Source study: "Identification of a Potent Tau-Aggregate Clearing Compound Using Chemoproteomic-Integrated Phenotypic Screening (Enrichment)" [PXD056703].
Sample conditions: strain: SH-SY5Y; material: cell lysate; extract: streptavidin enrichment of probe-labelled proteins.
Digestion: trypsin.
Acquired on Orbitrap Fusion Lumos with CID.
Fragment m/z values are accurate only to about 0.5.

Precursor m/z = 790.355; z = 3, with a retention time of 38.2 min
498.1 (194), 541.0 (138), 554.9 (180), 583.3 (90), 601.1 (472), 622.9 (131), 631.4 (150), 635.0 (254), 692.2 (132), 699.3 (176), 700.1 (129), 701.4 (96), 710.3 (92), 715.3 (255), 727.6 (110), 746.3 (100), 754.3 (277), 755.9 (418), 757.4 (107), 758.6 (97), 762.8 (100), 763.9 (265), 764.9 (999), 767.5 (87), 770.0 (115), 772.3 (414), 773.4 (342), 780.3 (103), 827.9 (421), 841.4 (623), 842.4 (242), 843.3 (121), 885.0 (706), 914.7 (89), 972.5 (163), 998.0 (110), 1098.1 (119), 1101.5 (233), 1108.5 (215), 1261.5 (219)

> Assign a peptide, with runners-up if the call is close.
(+229.16)-EHSEEPGIC(+57.02)EEQNPEAER
Assignment confidence: 0.99

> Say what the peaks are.
554.9 -> b(8) 2+, 583.3 -> b(3), 601.1 -> y(5), 631.4 -> y(10) 2+, 635.0 -> b(9) 2+, 699.3 -> b(10) 2+, 715.3 -> y(6), 755.9 -> y(13)-H2O 2+, 763.9 -> b(11) 2+, 764.9 -> y(13) 2+, 827.9 -> b(12) 2+, 841.4 -> b(5), 842.4 -> b(5) 13C, 885.0 -> b(13) 2+, 972.5 -> y(8), 998.0 -> b(15) 2+, 1098.1 -> b(17) 2+, 1101.5 -> y(9), 1108.5 -> b(8), 1261.5 -> y(10)

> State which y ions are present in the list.
y5, y6, y8, y9, y10 and y13.

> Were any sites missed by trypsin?
Zero.

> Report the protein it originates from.
Capping protein-inhibiting regulator of actin dynamics (CRACD, Q6ZU35), residues 443 to 460.